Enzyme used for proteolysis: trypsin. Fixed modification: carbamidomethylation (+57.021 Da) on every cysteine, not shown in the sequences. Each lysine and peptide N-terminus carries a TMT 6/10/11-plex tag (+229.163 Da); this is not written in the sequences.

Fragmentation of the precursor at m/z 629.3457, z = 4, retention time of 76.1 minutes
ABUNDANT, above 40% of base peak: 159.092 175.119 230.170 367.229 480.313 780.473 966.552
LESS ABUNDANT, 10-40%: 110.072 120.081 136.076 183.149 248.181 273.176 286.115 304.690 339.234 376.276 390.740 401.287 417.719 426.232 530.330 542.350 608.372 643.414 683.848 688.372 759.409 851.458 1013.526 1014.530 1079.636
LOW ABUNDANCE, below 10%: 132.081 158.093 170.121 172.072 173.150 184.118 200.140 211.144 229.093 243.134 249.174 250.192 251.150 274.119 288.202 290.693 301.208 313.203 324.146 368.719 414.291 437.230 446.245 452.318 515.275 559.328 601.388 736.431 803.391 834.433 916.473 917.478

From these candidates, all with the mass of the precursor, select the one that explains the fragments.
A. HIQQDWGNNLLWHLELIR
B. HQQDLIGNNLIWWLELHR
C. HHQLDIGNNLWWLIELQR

Answer: A
b and y ions matched in the spectrum: 18 for A, 5 for B and 3 for C.

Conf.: 99%
Fragment matches:
* 175.119 = y1
* 288.202 = y2
* 401.287 = y3
* 530.330 = y4
* 643.414 = y5
* 780.473 = y6
* 390.740 = y6++
* 966.552 = y7
* 1079.636 = y8
* 367.229 = b1
* 184.118 = b1++
* 480.313 = b2
* 608.372 = b3
* 304.690 = b3++
* 736.431 = b4
* 368.719 = b4++
* 851.458 = b5
* 426.232 = b5++
* 158.093 = y1-NH3
* 313.203 = y5-H2O++
* 834.433 = b5-NH3
* 417.719 = b5-NH3++
* 339.234 = a1
* 452.318 = a2
* 172.072 = internal-GN
* 229.093 = internal-NN
* 243.134 = internal-LE
* 251.150 = internal-HL
* 286.115 = internal-GNN
* 324.146 = internal-WH
* 437.230 = internal-LWH
* 110.072 = immonium H
* 159.092 = immonium W
* 230.170 = cleaved tag